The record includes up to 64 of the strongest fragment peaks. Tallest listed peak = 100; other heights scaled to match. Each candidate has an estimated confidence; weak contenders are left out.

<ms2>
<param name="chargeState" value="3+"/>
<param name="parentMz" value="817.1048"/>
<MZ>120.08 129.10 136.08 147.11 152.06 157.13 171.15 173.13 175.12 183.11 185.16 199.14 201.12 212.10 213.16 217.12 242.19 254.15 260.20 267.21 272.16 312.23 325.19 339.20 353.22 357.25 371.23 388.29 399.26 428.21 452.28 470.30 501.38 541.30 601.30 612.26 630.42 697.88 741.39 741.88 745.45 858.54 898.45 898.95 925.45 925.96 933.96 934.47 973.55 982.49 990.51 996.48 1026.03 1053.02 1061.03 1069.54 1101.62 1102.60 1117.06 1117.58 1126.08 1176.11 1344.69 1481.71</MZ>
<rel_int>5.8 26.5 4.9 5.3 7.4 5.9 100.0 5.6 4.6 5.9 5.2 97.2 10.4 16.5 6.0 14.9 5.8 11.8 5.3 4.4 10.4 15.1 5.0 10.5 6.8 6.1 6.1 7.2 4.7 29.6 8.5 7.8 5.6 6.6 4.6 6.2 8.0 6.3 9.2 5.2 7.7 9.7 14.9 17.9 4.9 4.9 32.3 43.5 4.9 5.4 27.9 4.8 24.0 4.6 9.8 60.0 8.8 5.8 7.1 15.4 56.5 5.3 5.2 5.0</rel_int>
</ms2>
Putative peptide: VVLSAIANAEHNEGADIDELKIK, probability 99%
Theoretical neutral mass: 2448.2860 Da
Mass error: +2.7 ppm
Matched intensity: 80%
Bond coverage: 17 of 22
Neutral mass: 2448.293 Da
Residues whose order the peaks leave open: N8-E10, N12-E13, G14-A15
Peak labels: [(147.11, "y1"), (260.20, "y2"), (388.29, "y3"), (501.38, "y4"), (630.42, "y5"), (745.45, "y6"), (858.54, "y7"), (973.55, "y8"), (1101.62, "y10"), (1344.69, "y12"), (741.39, "y13^2+"), (898.45, "y16^2+"), (933.96, "y17^2+"), (990.51, "y18^2+"), (1026.03, "y19^2+"), (1069.54, "y20^2+"), (1126.08, "y21^2+"), (199.14, "b2"), (312.23, "b3"), (399.26, "b4"), (470.30, "b5"), (129.10, "y1-H2O"), (242.19, "y2-H2O"), (925.45, "y17-NH3^2+"), (1061.03, "y20-NH3^2+"), (1117.06, "y21-H2O^2+"), (1117.58, "y21-NH3^2+"), (452.28, "b5-H2O"), (171.15, "a2"), (173.13, "LS-CO internal"), (183.11, "LS-H2O internal"), (185.16, "VL-CO internal"), (201.12, "LS internal"), (213.16, "VL internal"), (254.15, "LSA-H2O internal"), (272.16, "LSA internal"), (353.22, "ELK-H2O internal"), (371.23, "ELK internal"), (898.95, "y16^2+ isotope"), (934.47, "y17^2+ isotope")]

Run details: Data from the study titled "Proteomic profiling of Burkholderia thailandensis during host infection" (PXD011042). Species in the dataset: Homo sapiens and Burkholderia thailandensis. Sample conditions: extract: total lysate (input); fraction: gel band 10. The peptides come from proteins digested with trypsin. The instrument used was Q Exactive.